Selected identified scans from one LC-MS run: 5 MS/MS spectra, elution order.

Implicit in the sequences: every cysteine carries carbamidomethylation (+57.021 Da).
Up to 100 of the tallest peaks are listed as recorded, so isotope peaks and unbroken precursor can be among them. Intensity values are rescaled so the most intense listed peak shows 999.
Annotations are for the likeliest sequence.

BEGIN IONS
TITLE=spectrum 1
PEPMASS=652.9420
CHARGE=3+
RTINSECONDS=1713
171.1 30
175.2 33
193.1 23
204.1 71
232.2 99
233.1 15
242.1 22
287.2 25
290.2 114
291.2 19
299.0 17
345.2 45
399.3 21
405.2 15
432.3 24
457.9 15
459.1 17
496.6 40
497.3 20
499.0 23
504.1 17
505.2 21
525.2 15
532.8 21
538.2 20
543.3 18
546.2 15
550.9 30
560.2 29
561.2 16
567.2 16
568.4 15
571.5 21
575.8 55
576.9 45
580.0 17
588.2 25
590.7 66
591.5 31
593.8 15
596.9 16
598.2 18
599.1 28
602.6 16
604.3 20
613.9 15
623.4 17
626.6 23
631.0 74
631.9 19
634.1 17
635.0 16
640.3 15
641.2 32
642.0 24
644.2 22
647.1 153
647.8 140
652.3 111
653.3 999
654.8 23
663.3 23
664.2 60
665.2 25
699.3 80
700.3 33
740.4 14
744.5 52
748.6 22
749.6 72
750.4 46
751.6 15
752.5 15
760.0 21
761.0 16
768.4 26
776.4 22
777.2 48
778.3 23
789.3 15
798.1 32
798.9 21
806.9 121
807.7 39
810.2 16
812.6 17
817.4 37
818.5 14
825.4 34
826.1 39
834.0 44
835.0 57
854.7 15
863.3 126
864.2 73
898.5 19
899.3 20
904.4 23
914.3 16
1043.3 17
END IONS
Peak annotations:
175.2 → y1
290.2 → y2
405.2 → y3
664.2 → y5
602.6 → y9++
631.0 → y10++
699.3 → y11++
806.9 → y13++
863.3 → y14++
232.2 → b2
345.2 → b3
590.7 → b10++
204.1 → a2
665.2 → y5 M+1
Call: CALNTHGCEHICVN[Deamidated]DR
Match probability: 0.98
Could also be: none in contention

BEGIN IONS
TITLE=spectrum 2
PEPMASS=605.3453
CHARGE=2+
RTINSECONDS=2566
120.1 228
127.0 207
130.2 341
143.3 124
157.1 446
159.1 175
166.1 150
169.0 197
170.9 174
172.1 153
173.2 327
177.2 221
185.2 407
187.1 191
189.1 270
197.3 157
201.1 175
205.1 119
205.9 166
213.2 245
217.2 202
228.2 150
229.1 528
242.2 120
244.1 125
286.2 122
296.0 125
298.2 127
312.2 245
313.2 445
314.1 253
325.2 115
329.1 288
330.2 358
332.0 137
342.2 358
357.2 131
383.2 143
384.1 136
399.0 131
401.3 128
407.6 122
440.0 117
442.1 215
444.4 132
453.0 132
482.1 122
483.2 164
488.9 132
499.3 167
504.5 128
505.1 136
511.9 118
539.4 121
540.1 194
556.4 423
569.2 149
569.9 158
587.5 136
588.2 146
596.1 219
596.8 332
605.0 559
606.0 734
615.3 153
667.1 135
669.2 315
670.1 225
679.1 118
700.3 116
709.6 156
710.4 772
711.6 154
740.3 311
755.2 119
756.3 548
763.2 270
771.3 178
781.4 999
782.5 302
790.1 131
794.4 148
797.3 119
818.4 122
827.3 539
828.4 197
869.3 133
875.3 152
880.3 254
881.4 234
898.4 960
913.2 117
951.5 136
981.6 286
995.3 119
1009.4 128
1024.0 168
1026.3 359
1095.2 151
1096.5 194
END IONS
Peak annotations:
185.2 → y1
298.2 → y2
483.2 → y4
710.4 → y7
781.4 → y8
981.6 → y10
1096.5 → y11
229.1 → b2
330.2 → b3
312.2 → b3-H2O
201.1 → a2
782.5 → y8 M+1
Call: LDTVAGGLQGLR[Label:13C(6)15N(4)]
Match probability: 0.99
Could also be: none in contention

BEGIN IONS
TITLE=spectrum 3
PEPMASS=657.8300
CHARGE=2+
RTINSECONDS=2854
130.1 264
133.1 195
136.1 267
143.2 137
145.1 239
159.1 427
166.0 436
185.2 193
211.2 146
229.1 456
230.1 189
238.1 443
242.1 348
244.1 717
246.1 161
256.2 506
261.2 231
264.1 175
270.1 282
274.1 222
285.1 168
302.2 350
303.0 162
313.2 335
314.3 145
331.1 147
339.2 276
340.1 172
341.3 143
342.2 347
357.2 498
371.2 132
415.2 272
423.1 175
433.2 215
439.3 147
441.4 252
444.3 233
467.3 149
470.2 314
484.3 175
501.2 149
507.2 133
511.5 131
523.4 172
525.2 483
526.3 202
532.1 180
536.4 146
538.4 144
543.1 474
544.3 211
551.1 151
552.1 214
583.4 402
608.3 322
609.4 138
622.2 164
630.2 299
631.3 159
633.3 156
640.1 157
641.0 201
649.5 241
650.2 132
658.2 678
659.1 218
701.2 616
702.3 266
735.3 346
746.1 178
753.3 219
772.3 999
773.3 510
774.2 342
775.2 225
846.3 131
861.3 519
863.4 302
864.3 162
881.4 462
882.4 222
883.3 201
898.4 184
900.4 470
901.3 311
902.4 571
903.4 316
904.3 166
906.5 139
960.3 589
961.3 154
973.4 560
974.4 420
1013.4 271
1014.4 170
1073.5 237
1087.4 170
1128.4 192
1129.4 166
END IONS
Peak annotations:
185.2 → y1
444.3 → y3
630.2 → y5
701.2 → y6
772.3 → y7
900.4 → y8
1013.4 → y9
507.2 → y9++
1128.4 → y10
302.2 → b2
415.2 → b3
274.1 → a2
525.2 → b4-H2O or y4-H2O
543.1 → b4 or y4
631.3 → y5 M+1
702.3 → y6 M+1
773.3 → y7 M+1
901.3 → y8 M+1
1014.4 → y9 M+1
1129.4 → y10 M+1
Call: WDLQAASVVCR[Label:13C(6)15N(4)]
Match probability: 0.99
Could also be: none in contention

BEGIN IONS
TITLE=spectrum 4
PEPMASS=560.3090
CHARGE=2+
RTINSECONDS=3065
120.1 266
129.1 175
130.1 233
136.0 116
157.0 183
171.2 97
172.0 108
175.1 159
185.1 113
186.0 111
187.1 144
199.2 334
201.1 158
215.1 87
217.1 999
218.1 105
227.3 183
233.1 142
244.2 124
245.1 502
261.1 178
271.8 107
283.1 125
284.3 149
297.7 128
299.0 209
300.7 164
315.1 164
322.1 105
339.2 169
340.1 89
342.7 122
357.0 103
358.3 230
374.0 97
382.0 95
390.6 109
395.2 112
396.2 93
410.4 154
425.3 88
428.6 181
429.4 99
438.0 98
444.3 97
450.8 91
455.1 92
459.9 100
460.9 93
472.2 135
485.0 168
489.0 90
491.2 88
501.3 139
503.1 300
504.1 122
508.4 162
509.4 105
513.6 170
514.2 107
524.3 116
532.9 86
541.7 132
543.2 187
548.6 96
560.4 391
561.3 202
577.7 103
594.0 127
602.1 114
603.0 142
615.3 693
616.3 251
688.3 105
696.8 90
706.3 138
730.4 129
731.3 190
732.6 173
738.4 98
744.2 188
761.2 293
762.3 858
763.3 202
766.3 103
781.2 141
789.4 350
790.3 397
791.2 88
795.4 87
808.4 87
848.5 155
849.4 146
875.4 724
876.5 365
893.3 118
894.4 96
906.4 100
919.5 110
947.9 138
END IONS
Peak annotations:
185.1 → y1
514.2 → y4
615.3 → y5
762.3 → y6
875.4 → y7
245.1 → b2
358.3 → b3
217.1 → a2
120.1 → Imm-F
616.3 → y5 M+1
763.3 → y6 M+1
876.5 → y7 M+1
Call: MLLFTEVTR[Label:13C(6)15N(4)]
Match probability: 0.98
Could also be: none in contention

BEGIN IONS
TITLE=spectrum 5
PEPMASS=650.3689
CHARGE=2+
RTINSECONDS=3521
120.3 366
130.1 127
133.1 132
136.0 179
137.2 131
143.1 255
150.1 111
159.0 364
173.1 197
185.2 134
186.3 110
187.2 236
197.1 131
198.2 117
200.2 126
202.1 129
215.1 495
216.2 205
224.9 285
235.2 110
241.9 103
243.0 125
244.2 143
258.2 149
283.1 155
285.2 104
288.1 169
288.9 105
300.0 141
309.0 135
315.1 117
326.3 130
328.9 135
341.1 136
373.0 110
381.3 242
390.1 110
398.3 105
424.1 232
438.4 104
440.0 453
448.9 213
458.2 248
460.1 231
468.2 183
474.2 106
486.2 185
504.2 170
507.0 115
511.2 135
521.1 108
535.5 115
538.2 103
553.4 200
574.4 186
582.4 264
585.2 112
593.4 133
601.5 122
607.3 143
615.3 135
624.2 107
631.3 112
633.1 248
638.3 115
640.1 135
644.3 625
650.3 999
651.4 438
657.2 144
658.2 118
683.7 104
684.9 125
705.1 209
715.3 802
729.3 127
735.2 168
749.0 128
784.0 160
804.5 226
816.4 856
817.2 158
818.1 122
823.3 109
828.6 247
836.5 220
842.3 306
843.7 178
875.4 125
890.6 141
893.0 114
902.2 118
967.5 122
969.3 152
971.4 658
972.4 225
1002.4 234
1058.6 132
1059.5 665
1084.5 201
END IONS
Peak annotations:
185.2 → y1
341.1 → y3
398.3 → y4
511.2 → y5
582.4 → y6
729.3 → y7
842.3 → y8
971.4 → y9
1084.5 → y10
159.0 → b2
458.2 → b5
1058.6 → b11
972.4 → y9 M+1
Call: ASGIELFAIGVGR[Label:13C(6)15N(4)]
Match probability: 0.99
Could also be: none in contention

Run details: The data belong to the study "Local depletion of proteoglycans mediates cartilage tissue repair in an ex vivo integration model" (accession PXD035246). Biological source: Sus scrofa domesticus. Sample conditions: material: articular cartilage explant; medium: SILAC DMEM with 10% dialyzed FBS, heavy arginine and lysine. The digesting enzyme was trypsin. Fragmentation: HCD; instrument: Orbitrap Fusion Lumos. The fragment scans are low resolution (about ±0.5 m/z).